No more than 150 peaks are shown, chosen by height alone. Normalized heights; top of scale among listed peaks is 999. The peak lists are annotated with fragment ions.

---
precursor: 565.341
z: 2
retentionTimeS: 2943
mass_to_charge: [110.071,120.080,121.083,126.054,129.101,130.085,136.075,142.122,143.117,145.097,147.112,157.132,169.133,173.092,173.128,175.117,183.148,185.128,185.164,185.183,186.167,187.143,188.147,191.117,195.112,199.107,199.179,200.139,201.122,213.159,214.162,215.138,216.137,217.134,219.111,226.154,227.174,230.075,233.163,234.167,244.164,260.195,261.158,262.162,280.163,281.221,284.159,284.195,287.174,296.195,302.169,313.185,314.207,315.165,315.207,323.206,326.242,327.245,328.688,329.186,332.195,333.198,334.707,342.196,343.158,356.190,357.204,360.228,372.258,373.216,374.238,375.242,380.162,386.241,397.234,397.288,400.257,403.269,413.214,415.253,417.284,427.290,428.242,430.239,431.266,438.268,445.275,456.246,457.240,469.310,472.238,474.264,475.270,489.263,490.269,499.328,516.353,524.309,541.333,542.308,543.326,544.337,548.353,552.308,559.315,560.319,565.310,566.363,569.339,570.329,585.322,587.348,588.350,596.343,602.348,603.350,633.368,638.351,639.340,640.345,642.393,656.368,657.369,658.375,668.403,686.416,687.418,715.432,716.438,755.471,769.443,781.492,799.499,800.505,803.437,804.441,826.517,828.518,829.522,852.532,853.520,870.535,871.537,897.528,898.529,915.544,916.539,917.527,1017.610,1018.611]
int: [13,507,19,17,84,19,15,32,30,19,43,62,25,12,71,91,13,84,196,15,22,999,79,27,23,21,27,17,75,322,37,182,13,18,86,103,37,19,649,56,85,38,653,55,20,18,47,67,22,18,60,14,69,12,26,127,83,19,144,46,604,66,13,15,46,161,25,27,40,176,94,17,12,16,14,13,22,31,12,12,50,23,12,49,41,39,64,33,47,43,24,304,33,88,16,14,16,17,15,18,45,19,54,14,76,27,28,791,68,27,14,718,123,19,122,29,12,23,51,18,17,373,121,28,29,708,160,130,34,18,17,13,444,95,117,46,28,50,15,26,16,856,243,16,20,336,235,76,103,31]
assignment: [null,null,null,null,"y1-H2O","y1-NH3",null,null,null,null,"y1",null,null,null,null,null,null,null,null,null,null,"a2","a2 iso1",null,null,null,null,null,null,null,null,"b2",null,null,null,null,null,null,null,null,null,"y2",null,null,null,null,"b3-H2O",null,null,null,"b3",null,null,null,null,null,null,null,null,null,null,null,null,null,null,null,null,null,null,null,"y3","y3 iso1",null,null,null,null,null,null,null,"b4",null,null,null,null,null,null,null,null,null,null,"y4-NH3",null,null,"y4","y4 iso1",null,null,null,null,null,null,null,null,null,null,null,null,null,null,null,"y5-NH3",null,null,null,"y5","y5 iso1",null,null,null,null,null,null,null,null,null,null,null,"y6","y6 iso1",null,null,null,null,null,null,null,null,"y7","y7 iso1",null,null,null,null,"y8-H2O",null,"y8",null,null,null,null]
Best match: TISLLLDNLK
How sure: almost certain
Formula: C51H92N12O16; Monoisotopic mass: 1128.6754 Da; Bonds covered: 8 of 9; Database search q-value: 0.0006; Observed mass: 1128.667 Da; Order not fixed by the main ion series: T1-I2

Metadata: Digest: trypsin. The peptide ions were fragmented by HCD; the mass spectrometer was Orbitrap Exploris 480.